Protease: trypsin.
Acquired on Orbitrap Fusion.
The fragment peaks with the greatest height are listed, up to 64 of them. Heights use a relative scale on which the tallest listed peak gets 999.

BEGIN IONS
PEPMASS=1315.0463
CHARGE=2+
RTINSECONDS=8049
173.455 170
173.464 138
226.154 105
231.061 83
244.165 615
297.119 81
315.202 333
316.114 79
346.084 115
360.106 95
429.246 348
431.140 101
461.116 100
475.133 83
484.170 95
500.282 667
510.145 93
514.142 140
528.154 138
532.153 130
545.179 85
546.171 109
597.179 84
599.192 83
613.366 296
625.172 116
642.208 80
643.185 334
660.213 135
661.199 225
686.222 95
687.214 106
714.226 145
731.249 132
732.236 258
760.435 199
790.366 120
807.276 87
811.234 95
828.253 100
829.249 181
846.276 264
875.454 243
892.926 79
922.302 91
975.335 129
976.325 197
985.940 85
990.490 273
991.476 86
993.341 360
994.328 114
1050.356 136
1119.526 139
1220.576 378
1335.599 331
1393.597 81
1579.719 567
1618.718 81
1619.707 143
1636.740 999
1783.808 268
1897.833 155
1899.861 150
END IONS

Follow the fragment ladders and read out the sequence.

Taking the precursor at m/z 1315.0463 with its charge of 2+, we get a neutral mass of 2628.078 Da.

y series, C-terminal end first, starting from the mass of water plus a proton (19.018):
y2 244.165: +225.147 = perhaps K + P (order unknown)
y3 315.202: +71.037 = A
y4 429.246: +114.044 = N
y5 500.282: +71.036 = A
y6 613.366: +113.084 = L/I
y7 760.435: +147.069 = F
y8 875.454: +115.019 = D
y9 990.490: +115.036 = D
y10 1119.526: +129.036 = E
y11 1220.576: +101.050 = T
y12 1335.599: +115.023 = D
y14 1579.719: +244.120 = perhaps F + P, or L/I + M (order unknown)
y15 1636.740: +57.021 = G
y16 1783.808: +147.068 = F
y17 1897.833: +114.025 = N
From the final y ion to the whole peptide (MH+): 731.25 = residues left unassigned

b series read N-terminus first; origin at a proton (1.007):
b(n) 532.153: +531.146 = residues left unassigned
b(n) 661.199: +129.046 = E
b(n) 732.236: +71.037 = A
b(n) 846.276: +114.040 = N
b(n) 993.341: +147.065 = F
b(n) 1050.356: +57.015 = G

Partial sequence: [gap 531.146]EANFG[gap 244.120]DTEDDFLANA[gap 225.147]. Any L could be I.

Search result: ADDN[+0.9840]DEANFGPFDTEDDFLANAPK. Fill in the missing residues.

531.146: ADDN[+0.9840]D, 531.145 by calculation
244.120: PF, 244.121 by calculation
225.147: PK, 225.148 by calculation
Total: 2628.078 Da calculated, 2628.078 Da from the precursor.

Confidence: probable, 95%
Fragment annotation:
* 226.154 = y2-18
* 231.061 = DD internal
* 244.165 = y2
* 315.202 = y3
* 316.114 = DEA internal
* 429.246 = y4
* 431.140 = N[+0.9840]DEA internal
* 461.116 = DDN[+0.9840]D internal
* 475.133 = DN[+0.9840]DE internal
* 500.282 = y5
* 514.142 = b5-18
* 532.153 = b5
* 613.366 = y6
* 643.185 = b6-18
* 661.199 = b6
* 714.226 = b7-18
* 732.236 = b7
* 760.435 = y7
* 790.366 = y14^2+
* 828.253 = b8-18
* 829.249 = b8-17
* 846.276 = b8
* 875.454 = y8
* 975.335 = b9-18
* 976.325 = b9-17
* 990.490 = y9
* 993.341 = b9
* 1050.356 = b10
* 1119.526 = y10
* 1220.576 = y11
* 1335.599 = y12
* 1579.719 = y14
* 1618.718 = y15-18
* 1619.707 = y15-17
* 1636.740 = y15
* 1783.808 = y16
* 1897.833 = y17